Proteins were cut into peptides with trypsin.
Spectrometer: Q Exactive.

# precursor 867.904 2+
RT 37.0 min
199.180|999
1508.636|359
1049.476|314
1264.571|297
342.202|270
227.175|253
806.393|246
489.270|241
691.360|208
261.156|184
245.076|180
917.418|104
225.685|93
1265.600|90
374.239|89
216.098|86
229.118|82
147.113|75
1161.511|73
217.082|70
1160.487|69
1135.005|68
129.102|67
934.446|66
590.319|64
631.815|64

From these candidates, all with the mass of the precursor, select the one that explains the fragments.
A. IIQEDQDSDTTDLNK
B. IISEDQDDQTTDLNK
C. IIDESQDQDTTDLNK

C fits best.

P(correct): 99%
Ions assigned: y1-H2O (129.102); y1 (147.113); a2 (199.180); internal-SQ (216.098); internal-ES (217.082); b2 (227.175); internal-ID (229.118); internal-DE (245.076); y2 (261.156); b3 (342.202); y3 (374.239); y4 (489.270); y5 (590.319); y6 (691.360); y7 (806.393); y8-NH3 (917.418); y8 (934.446); y9 (1049.476); y11 (1264.571); y13 (1508.636)